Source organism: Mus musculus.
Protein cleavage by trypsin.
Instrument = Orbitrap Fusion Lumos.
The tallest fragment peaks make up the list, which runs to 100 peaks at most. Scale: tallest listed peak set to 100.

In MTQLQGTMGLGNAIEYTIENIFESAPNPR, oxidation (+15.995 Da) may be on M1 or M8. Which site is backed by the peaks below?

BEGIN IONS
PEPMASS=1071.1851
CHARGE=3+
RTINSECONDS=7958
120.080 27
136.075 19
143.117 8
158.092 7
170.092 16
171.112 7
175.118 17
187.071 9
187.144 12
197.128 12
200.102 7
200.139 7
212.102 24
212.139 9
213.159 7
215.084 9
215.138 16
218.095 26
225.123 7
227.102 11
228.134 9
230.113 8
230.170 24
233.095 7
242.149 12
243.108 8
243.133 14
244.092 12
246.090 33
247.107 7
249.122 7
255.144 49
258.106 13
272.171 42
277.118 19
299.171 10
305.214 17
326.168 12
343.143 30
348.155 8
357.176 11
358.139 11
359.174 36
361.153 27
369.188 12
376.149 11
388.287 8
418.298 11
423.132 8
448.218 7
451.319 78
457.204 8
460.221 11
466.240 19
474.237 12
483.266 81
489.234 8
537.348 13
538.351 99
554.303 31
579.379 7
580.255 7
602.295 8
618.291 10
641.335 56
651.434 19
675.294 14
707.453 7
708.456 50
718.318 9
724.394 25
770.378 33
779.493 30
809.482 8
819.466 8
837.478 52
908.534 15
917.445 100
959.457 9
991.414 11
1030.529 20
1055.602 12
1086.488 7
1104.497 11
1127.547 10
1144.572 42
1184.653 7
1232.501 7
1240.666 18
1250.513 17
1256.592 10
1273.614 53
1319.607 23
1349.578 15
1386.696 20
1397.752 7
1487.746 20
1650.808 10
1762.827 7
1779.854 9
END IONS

Modification site M8, peptide MTQLQGTM[Oxidation]GLGNAIEYTIENIFESAPNPR. Supporting ion data: b3 at 361.153, b4 at 474.237 and b5 at 602.295. Fit: M8, not M1.

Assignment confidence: very high
Identified fragments: y1 (175.118); y2 (272.171); y4 (483.266); y5 (554.303); y6 (641.335); y7 (770.378); y8 (917.445); y9 (1030.529); y10 (1144.572); y11 (1273.614); y12 (1386.696); y13 (1487.746); y14 (1650.808); y15 (1779.854); b2 (233.095); b3 (361.153); b4 (474.237); b5 (602.295); b13 (1319.607); y1-NH3 (158.092); y2-NH3 (255.144); y3-NH3 (369.188); y4-NH3 (466.240); y10-NH3 (1127.547); y11-NH3 (1256.592); y15-NH3 (1762.827); b2-H2O (215.084); b3-H2O (343.143); internal-GL-CO (143.117); internal-GL (171.112); internal-TI-CO (187.144); internal-TI-H2O (197.128); internal-NI-CO (200.139); internal-PN (212.102); internal-TI (215.138); internal-IE-H2O (225.123); internal-NI (228.134); internal-TQ (230.113); internal-QL (242.149); internal-GNA (243.108); internal-IE (243.133); internal-EN (244.092); internal-FE-CO (249.122); internal-FE (277.118); internal-LQG (299.171); internal-IEN (357.176); immonium F (120.080); immonium Y (136.075)